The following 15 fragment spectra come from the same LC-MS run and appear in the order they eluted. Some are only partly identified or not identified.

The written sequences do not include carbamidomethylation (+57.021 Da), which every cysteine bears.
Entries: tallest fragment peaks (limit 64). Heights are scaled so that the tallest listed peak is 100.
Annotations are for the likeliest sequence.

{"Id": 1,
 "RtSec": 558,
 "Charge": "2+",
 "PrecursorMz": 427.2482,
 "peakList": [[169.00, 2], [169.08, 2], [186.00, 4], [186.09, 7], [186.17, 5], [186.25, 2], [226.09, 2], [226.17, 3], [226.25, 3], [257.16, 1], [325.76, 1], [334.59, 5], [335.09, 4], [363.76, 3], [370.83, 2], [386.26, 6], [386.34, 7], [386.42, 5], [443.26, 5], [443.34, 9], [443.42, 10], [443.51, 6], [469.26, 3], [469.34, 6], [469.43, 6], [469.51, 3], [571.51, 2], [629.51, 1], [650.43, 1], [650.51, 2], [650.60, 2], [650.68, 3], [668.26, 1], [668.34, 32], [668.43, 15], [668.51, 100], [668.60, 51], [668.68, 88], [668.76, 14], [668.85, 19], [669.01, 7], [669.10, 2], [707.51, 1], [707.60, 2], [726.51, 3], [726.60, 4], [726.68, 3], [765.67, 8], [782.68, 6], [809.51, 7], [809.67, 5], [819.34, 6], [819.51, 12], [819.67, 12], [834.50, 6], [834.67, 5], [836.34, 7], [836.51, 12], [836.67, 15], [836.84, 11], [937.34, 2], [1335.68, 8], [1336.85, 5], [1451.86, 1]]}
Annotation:
  668.51 y6
  443.42 y4
  765.67 y7-17
  186.09 b2
  782.68 y7
  335.09 y6^2
  650.60 y6-18
  169.08 b2-17
  707.60 b7
Peptide: ANPKPQAK
P(correct): 90%
Modified residues: none
Molecular formula: C37H64N12O11
Explained intensity: 24%
Measured neutral mass: 852.482 Da
Residues the ladder does not order: P3-K4, P5-A7

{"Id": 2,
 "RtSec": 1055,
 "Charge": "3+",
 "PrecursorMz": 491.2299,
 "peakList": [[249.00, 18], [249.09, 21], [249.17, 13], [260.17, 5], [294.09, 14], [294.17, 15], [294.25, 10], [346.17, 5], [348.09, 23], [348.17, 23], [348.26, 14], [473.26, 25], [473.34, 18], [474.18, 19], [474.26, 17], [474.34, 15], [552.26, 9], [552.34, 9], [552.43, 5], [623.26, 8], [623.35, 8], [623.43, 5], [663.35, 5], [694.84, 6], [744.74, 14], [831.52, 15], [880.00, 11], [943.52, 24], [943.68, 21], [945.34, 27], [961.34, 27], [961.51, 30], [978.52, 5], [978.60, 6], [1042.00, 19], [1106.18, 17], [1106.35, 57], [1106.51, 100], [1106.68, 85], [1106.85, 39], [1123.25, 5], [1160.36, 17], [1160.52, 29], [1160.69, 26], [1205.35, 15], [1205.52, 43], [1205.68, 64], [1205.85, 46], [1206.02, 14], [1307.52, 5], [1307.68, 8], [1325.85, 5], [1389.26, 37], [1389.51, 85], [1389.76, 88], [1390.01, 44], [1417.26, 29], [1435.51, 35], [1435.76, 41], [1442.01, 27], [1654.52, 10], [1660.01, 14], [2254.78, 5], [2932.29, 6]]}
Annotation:
  1106.51 y9
  1205.68 y10
  961.51 y8-17
  1160.52 b10-18
  348.17 b3-18
  249.09 b2-18
  831.52 b7-18
  294.17 y2
  552.34 y4
  623.26 y5
  1307.68 b11-18
  978.60 y8
  1325.85 b11
Peptide: EHVKPEEAEEM[+15.9949]K
P(correct): 99%
Modified residues: oxidation on M11
Molecular formula: C61H98N16O24S
Explained intensity: 22%
Measured neutral mass: 1470.668 Da
Residues the ladder does not order: E1-H2, P5-E7

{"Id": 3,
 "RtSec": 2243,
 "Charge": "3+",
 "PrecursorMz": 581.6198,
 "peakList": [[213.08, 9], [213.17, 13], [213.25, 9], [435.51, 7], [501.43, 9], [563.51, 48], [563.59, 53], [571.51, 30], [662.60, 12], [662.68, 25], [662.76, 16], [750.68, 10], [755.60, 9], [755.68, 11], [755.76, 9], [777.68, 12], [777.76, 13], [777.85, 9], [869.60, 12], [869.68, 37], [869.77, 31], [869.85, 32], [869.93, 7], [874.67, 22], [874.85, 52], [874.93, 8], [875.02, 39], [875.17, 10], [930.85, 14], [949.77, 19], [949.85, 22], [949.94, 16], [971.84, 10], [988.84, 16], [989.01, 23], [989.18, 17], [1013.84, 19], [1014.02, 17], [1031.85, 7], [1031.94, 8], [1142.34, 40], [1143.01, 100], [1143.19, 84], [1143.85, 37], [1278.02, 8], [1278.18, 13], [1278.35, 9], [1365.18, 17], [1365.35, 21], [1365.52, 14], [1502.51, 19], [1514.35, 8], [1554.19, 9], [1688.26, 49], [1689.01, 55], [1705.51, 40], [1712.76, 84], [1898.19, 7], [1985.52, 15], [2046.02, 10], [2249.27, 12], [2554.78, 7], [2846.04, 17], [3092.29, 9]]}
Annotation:
  563.59 y4
  874.85 y7
  869.68 b9
  662.68 y5
  989.01 y8
  949.77 b10-17
  777.76 y6
  755.68 b8
  971.84 y8-17
  750.68 b14^2
  1278.02 y11
  435.51 b9^2
Peptide: LGAHSSSDNPDVYRPK
P(correct): 90%
Modified residues: none
Molecular formula: C74H115N23O26
Explained intensity: 19%
Measured neutral mass: 1741.838 Da
Residues the ladder does not order: L1-S5, S6-D8, Y13-R14, P15-K16

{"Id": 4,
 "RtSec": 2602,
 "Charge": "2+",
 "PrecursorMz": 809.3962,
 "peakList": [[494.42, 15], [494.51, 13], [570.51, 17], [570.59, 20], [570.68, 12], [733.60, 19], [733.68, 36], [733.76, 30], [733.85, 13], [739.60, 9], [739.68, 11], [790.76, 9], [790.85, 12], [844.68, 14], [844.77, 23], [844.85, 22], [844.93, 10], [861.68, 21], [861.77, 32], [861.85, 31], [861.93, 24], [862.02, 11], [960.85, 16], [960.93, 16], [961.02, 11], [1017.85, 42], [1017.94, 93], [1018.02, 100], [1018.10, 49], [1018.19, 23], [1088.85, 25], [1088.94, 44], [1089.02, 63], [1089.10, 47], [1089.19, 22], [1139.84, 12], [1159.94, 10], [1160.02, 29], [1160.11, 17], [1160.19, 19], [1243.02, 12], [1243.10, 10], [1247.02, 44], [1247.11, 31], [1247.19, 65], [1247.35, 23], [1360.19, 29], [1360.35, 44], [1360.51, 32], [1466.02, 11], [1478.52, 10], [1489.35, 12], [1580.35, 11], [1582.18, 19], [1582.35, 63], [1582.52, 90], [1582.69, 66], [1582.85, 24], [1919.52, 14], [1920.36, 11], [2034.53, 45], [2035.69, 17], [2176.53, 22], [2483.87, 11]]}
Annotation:
  1017.94 y9
  1089.02 y10
  1247.02 y12
  733.68 y6
  861.77 y7
  1160.02 y11
  1360.19 y13
  844.77 y7-17
  570.59 y5
  960.93 y8
  1243.02 b12
  739.68 b8-18
Peptide: EELSAAGVQYGHQTK
P(correct): 90%
Modified residues: none
Molecular formula: C69H108N20O25
Explained intensity: 23%
Measured neutral mass: 1616.778 Da
Residues the ladder does not order: G11-H12, Q13-K15

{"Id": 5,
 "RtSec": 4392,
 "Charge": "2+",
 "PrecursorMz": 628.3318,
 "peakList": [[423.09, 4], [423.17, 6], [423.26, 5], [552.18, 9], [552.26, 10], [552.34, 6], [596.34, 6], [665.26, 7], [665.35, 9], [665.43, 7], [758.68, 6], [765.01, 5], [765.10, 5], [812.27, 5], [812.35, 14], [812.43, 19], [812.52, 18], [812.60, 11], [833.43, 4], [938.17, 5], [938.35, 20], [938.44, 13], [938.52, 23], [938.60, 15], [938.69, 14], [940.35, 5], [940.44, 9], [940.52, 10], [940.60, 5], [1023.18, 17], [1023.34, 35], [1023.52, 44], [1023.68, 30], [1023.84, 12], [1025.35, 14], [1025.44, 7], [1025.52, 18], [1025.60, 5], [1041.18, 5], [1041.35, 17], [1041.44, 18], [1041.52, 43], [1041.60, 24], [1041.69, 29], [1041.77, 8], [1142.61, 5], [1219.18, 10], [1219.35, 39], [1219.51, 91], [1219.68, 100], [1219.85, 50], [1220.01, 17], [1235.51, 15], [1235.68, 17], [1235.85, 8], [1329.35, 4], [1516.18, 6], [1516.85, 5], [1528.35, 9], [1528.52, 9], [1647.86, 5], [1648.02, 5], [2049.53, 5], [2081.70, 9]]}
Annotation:
  1023.52 y8-18
  1041.52 y8
  812.43 y6
  940.52 y7
  552.26 y4
  665.35 y5
  423.17 y3
  1142.61 y9
  833.43 b7
Peptide: ITTQFIEFEK
P(correct): 90%
Modified residues: none
Molecular formula: C59H90N12O18
Explained intensity: 15%
Measured neutral mass: 1254.649 Da
Residues the ladder does not order: F8-K10

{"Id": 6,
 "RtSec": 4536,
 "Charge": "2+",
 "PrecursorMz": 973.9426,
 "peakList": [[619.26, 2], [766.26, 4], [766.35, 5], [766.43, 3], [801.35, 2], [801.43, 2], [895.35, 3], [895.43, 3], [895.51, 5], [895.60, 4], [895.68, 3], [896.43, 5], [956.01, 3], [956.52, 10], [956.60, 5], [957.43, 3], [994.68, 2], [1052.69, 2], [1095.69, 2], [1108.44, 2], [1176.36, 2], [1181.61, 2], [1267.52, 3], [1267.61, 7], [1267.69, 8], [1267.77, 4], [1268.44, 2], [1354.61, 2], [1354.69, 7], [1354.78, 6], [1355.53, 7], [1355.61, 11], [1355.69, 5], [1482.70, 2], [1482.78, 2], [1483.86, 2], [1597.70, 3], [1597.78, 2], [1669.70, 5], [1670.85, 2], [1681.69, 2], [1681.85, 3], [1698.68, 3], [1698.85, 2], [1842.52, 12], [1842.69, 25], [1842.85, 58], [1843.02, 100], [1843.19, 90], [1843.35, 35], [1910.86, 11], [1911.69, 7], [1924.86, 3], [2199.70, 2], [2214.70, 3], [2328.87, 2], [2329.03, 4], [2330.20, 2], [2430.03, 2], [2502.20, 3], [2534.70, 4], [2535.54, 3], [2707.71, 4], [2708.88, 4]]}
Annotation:
  1267.69 y11
  1354.69 y12
  895.51 y7
  766.35 y6
  1669.70 b16
  1698.68 y16
  1681.85 y16-17
  1597.70 y15
  619.26 y5
  1482.78 y14
  1052.69 b11
  1670.85 b16 13C
  994.68 y8
  1095.69 y9
  1483.86 y14 13C
  1181.61 b12
Peptide: FTTDGASGDTVEFNNIMK
P(correct): 90%
Modified residues: none
Molecular formula: C83H127N21O31S
Explained intensity: 10%
Measured neutral mass: 1945.871 Da
Residues the ladder does not order: F1-T2, G5-A6, G8-D9, N14-I16, M17-K18

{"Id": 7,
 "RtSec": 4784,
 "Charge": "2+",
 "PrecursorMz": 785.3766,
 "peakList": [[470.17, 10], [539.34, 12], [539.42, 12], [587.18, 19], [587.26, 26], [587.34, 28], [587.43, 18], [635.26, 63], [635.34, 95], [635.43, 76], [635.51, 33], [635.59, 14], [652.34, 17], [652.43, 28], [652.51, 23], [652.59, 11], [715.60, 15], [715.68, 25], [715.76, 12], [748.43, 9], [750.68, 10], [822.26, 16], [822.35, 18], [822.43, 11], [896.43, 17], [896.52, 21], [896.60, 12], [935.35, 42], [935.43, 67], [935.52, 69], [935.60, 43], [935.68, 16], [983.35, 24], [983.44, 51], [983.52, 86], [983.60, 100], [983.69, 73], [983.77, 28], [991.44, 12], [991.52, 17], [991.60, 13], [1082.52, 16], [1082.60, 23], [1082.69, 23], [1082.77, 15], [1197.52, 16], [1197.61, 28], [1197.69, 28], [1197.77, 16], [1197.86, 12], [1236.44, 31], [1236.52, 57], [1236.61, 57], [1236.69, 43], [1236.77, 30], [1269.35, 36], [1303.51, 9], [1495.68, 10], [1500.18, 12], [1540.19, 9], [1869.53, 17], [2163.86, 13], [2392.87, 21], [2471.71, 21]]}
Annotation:
  983.60 y8
  1197.69 y10
  587.34 b6
  1082.60 y9
  896.52 y7
  470.17 b5-18
Peptide: SGDIDVSICEYIAK
P(correct): 90%
Modified residues: only the fixed ones
Molecular formula: C67H108N16O25S
Explained intensity: 12%
Measured neutral mass: 1568.739 Da
Residues the ladder does not order: S1-I4, I8-K14

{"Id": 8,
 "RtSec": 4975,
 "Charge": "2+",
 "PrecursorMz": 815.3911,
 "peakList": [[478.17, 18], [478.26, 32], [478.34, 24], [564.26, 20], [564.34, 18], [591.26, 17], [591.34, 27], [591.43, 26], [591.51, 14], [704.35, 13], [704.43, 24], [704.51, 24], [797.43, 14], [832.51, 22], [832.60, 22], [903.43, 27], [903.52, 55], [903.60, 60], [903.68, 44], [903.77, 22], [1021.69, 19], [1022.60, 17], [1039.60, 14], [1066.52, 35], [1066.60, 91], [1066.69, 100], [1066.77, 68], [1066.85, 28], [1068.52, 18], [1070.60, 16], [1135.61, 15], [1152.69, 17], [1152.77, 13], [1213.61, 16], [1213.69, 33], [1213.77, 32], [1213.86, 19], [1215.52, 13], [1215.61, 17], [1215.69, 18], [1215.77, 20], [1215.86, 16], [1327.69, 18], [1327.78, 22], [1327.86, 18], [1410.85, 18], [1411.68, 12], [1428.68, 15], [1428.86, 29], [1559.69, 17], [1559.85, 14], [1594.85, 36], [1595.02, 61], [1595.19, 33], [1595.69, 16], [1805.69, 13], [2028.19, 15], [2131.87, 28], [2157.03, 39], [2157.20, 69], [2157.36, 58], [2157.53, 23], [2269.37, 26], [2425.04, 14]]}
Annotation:
  1066.69 y9
  903.60 y8
  1213.69 y10
  478.26 y4
  1428.86 y12
  591.34 y5
  704.51 y6
  1327.78 y11
  832.60 y7
  564.26 b5
  1021.69 b9-18
  1410.85 y12-18
  1152.69 b10
  1135.61 b10-17
  1039.60 b9
  1411.68 y12-18 13C
Peptide: SNTNFYAQIIDDTK
P(correct): 90%
Modified residues: none
Molecular formula: C71H108N18O26
Explained intensity: 26%
Measured neutral mass: 1628.768 Da
Residues the ladder does not order: S1-N2, D11-K14

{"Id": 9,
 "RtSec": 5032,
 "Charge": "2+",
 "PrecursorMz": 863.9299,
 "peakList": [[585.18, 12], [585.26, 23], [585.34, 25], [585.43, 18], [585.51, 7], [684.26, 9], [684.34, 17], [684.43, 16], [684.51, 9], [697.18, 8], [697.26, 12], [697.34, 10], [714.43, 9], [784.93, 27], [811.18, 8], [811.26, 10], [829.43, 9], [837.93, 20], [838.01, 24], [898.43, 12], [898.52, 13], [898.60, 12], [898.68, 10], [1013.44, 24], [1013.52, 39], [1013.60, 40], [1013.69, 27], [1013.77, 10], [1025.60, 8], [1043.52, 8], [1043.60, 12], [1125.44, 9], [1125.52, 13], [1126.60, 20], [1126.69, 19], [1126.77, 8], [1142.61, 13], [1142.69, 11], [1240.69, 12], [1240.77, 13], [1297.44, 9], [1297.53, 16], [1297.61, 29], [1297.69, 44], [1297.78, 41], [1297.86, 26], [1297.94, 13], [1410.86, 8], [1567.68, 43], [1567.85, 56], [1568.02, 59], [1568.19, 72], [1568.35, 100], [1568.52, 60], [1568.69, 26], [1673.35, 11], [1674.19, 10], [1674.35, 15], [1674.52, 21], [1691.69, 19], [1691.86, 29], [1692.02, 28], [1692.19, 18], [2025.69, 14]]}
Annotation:
  1297.69 y12
  1013.60 y9
  585.34 y5
  1126.60 y10
  684.34 y6
  1125.52 b11-17
  898.52 y8
  1142.61 b11
  1240.77 y11
  697.26 b7-17
  1043.60 b10
  714.43 b7
  829.43 b8
  1025.60 b10-18
  1410.86 y13
  811.18 b8-18
Peptide: SNDIGNLDTIVSTYSK
P(correct): 90%
Modified residues: none
Molecular formula: C73H119N19O29
Explained intensity: 19%
Measured neutral mass: 1725.845 Da
Residues the ladder does not order: S1-D3, T9-I10, S12-K16

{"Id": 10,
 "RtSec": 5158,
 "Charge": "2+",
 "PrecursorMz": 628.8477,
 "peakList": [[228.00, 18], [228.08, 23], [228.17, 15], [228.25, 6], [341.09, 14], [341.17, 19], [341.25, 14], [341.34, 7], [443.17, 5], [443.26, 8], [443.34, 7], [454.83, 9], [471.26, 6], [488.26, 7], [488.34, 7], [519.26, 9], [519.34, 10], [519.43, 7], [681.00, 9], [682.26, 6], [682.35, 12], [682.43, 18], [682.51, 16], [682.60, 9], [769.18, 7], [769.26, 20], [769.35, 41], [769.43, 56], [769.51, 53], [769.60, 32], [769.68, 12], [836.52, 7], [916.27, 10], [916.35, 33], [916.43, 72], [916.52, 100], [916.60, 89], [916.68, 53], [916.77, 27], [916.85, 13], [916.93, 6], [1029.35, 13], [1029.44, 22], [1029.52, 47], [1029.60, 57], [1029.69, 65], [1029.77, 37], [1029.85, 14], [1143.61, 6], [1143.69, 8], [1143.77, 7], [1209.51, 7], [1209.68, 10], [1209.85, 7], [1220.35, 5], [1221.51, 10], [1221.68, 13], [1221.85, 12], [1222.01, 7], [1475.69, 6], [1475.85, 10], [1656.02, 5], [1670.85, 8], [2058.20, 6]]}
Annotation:
  916.52 y8
  1029.69 y9
  769.43 y7
  228.08 b2
  341.17 b3
  682.43 y6
  519.34 y5
  1143.69 y10
  488.34 b4
  471.26 b4-17
Peptide: INIFSYSTALK
P(correct): 99%
Modified residues: none
Molecular formula: C59H93N13O17
Explained intensity: 24%
Measured neutral mass: 1255.681 Da
Residues the ladder does not order: S7-K11

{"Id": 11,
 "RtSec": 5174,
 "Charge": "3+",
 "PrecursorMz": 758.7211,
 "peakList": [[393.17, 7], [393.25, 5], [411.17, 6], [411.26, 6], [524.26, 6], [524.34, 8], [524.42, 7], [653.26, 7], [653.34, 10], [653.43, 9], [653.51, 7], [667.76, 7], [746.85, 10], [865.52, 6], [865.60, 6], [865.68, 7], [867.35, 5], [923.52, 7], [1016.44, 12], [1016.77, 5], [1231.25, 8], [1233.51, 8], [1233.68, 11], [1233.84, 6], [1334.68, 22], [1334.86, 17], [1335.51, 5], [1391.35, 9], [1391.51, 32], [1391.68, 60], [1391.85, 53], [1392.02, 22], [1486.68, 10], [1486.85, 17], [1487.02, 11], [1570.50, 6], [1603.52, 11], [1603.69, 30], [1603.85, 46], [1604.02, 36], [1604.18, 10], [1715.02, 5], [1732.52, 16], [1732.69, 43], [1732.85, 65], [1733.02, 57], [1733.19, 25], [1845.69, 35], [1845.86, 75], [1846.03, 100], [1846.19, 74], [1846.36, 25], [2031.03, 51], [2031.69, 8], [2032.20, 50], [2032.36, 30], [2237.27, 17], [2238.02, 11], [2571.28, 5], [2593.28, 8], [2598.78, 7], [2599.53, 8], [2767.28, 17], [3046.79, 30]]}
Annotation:
  1846.03 y16
  1732.85 y15
  1391.68 y12
  1603.85 y14
  2032.36 y18
  1334.68 y11
  1486.85 y13-18
  1016.44 y18^2
  1233.68 y10
  653.34 b6-18
  524.34 b5-18
  923.52 y16^2
  667.76 y11^2
  865.68 b8-18
  411.17 b4-18
  867.35 y15^2
Peptide: EISVLEVIGTNQTDDKELDR
P(correct): 90%
Modified residues: none
Molecular formula: C95H160N26O38
Explained intensity: 31%
Measured neutral mass: 2273.141 Da
Residues the ladder does not order: E1-I2, S3-V4, V7-I8, N11-R20

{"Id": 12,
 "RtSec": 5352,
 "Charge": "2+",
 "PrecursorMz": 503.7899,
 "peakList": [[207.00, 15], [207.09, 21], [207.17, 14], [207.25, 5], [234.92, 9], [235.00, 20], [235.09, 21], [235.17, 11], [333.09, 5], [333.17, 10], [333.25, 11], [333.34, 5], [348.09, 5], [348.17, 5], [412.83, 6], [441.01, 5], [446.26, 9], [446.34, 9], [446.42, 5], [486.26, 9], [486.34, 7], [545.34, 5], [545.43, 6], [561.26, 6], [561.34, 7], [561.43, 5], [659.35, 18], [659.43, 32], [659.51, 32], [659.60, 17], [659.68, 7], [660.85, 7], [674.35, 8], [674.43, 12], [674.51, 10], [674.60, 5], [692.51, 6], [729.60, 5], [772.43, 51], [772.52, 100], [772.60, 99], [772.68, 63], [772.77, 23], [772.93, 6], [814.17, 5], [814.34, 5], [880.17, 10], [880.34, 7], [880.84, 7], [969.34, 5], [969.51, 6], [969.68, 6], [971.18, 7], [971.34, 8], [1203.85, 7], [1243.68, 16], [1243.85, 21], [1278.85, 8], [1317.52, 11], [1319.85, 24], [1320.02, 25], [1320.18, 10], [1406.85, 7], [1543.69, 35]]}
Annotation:
  772.52 y6
  659.43 y5
  207.09 a2
  235.09 b2
  674.43 b6
  333.25 y2
  446.34 y3
  561.34 b5
  545.43 y4
  348.17 b3
Peptide: SFINVIWK
P(correct): 90%
Modified residues: none
Molecular formula: C50H75N11O11
Explained intensity: 23%
Measured neutral mass: 1005.565 Da
Residues the ladder does not order: S1-F2, W7-K8

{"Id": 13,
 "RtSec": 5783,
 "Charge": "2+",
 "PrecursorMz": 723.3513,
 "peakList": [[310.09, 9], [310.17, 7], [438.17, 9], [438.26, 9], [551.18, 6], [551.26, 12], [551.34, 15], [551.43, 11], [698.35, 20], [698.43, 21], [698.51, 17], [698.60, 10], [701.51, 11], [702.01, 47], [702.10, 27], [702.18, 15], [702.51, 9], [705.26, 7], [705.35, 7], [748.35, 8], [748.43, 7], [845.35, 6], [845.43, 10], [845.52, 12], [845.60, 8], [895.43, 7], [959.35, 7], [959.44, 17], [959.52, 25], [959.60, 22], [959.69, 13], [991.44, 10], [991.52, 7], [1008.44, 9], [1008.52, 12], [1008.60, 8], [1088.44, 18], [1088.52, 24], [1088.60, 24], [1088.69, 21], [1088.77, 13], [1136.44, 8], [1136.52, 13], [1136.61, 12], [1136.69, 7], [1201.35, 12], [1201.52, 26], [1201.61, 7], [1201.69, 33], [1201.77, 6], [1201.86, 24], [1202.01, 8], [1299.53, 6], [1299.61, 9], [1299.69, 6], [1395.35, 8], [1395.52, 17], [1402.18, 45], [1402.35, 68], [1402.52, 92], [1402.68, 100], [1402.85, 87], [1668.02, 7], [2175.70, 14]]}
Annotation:
  1201.69 y9
  959.52 y7
  1088.52 y8
  698.43 y5
  551.34 y4
  1136.52 b9
  1008.52 b8
  845.52 y6
  991.44 b8-17
  310.09 y2
  1299.61 b10
  438.26 y3
  748.35 b6
  895.43 b7
Peptide: DEIENFFLQYK
P(correct): 90%
Modified residues: none
Molecular formula: C68H96N14O21
Explained intensity: 18%
Measured neutral mass: 1444.688 Da
Residues the ladder does not order: D1-E2

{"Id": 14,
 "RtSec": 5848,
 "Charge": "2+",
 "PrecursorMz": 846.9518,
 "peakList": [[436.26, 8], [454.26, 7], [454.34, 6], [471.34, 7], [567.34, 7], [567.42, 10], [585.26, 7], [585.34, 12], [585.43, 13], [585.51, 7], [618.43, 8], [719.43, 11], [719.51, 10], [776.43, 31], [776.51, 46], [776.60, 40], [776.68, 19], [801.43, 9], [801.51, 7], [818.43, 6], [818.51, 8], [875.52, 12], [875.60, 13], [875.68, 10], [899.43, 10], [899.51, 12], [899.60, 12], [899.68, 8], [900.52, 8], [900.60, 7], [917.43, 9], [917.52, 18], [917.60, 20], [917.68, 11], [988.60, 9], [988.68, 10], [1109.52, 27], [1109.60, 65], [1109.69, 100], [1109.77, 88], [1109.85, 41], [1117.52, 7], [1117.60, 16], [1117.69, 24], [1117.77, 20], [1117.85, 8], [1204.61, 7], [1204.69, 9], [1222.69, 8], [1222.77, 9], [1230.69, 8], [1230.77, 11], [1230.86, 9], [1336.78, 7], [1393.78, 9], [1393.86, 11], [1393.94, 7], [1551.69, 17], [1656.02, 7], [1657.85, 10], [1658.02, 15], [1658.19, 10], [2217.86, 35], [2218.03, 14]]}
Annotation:
  776.51 y7
  1117.69 y10
  917.60 b8
  875.60 y8
  899.60 b8-18
  1393.86 y12
  719.43 y6
  1230.77 y11
  988.68 y9
  1222.77 b11
  1204.69 b11-18
  801.43 b7-17
  818.51 b7
  618.43 y5
  1336.78 b12
  471.34 y4
  454.26 y4-17
Peptide: NGQYIELVGTFNPLK
P(correct): 90%
Modified residues: none
Molecular formula: C78H121N19O23
Explained intensity: 21%
Measured neutral mass: 1691.889 Da
Residues the ladder does not order: N1-Q3, P13-K15

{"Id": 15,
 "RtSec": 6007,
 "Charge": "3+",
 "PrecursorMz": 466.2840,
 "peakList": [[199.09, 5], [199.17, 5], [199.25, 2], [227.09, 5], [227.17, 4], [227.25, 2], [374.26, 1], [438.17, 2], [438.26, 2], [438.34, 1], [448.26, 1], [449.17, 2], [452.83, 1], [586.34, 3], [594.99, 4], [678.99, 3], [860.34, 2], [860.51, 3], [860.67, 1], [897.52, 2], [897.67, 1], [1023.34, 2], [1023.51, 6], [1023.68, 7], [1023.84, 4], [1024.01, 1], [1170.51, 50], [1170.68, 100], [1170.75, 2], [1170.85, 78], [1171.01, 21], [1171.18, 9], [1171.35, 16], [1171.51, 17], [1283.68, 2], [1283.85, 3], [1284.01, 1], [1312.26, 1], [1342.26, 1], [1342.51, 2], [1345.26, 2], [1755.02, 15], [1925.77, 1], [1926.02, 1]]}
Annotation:
  1170.68 y9
  1023.68 y8
  199.09 a2
  227.09 b2
  1283.85 y10
  860.51 y7
  374.26 b3
Peptide: LIFYSLPFIKR
P(correct): 80%
Not ruled out: none of these 20%
Measured neutral mass: 1395.830 Da

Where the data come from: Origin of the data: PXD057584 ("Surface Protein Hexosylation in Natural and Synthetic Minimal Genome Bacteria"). Organisms in this study: Mycoplasmoides genitalium G37 and Mycoplasma mycoides subsp. capri str. GM12. Sample conditions: strain: JCVI-Syn3A; material: membrane-enriched cell fraction; genotype: synthetic minimal genome; medium: SP4 medium with 3 mg/mL maltose; time: stationary phase; extract: trypsin/Lys-C digest, C18 cleanup. Enzymatic digestion was performed using trypsin. The measurements were made on LTQ Orbitrap Velos Pro. Low-resolution MS/MS; allow 0.5 m/z on fragment masses.